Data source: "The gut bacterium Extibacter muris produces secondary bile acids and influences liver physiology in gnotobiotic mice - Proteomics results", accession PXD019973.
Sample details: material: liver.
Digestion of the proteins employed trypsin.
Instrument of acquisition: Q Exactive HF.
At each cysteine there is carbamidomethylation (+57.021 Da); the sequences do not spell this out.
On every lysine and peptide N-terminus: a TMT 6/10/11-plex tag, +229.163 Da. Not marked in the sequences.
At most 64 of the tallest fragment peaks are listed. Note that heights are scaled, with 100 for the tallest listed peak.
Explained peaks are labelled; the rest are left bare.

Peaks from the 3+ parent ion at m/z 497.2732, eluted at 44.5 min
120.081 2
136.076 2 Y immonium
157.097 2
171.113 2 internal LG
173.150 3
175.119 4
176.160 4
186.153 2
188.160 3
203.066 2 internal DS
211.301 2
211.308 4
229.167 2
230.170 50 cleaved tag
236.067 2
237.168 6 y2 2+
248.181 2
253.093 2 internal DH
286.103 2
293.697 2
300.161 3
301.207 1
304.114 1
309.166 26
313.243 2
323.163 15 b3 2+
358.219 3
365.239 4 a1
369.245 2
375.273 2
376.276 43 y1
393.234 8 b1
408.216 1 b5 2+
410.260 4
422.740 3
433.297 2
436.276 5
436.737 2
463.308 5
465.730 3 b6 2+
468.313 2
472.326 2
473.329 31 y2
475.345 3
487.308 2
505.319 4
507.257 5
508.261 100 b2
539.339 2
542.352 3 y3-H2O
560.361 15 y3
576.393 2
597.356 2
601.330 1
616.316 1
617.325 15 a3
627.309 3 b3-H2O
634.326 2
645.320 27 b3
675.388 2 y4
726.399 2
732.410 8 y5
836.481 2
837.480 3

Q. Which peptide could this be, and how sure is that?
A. YDHLGDSPK
Conf.: 99%

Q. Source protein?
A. NADH-ubiquinone oxidoreductase 75 kDa subunit, mitochondrial (Ndufs1, Q91VD9), residues 442 to 450.